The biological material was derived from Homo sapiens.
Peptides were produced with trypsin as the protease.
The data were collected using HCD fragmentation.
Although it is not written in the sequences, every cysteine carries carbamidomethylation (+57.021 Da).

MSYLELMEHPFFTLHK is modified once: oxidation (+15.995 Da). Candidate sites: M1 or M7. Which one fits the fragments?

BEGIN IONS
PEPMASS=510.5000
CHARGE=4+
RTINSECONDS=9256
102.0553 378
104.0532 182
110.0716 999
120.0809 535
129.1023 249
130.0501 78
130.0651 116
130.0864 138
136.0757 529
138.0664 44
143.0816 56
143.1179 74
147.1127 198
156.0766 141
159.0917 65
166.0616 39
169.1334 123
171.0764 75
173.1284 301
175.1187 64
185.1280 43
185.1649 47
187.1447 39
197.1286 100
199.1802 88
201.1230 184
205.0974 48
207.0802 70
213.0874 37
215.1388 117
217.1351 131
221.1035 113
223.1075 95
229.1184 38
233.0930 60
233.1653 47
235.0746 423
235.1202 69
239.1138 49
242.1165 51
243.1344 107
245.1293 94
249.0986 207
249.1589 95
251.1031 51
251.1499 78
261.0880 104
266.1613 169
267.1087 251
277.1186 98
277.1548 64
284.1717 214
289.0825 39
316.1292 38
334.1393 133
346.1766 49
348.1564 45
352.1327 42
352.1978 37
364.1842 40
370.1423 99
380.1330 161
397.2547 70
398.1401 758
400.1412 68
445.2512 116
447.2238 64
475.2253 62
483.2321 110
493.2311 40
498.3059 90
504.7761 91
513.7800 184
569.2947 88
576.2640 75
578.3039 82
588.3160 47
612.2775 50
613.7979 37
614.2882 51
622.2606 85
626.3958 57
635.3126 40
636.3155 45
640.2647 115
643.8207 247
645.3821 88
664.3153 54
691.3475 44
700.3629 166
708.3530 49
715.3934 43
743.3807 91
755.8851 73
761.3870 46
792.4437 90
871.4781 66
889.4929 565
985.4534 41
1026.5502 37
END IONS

On the basis of b2+ at 235.0746, b3+ at 398.1401 and y10++ at 643.8207, the site that fits is M1, not M7. Assigned site M1: M[Oxidation]SYLELMEHPFFTLHK.

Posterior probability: 0.99
Fragment annotation: 102.0553 Imm-E, 104.0532 Imm-M, 110.0716 Imm-H, 120.0809 Imm-F, 129.1023 y1-H2O+, 130.0864 y1-NH3+, 136.0757 Imm-Y, 147.1127 y1+, 171.0764 b2-CH4SO+, 187.1447 int. TL-CO, 197.1286 int. TL-H2O, 207.0802 a2+, 215.1388 int. TL, 217.1351 int. PF-CO, 223.1075 int. SY-CO, 233.0930 int. SY-H2O, 235.0746 b2+, 235.1202 int. HP, 239.1138 int. EH-CO, 243.1344 int. LE, 245.1293 int. PF, 249.0986 int. EH-H2O, 249.1589 int. YL-CO, 251.1031 int. SY, 251.1499 int. LH, 261.0880 int. ME, 266.1613 y2-H2O+, 267.1087 int. EH, 277.1548 int. YL, 284.1717 y2+, 334.1393 b3-CH4SO+, 346.1766 int. SYL-H2O, 352.1978 int. TLH, 364.1842 int. SYL, 370.1423 a3+, 397.2547 y3+, 398.1401 b3+, 445.2512 y7++, 447.2238 b4-CH4SO+, 493.2311 int. SYLE, 498.3059 y4+, 504.7761 y8-H2O++, 513.7800 y8++, 569.2947 y9-H2O++, 576.2640 b5-CH4SO+, 578.3039 y9++, 635.3126 y10-NH3++, 640.2647 b5+, 643.8207 y10++, 700.3629 y11++, 755.8851 y12-H2O++, 792.4437 y6+, 871.4781 y7-H2O+, 889.4929 y7+, 1026.5502 y8+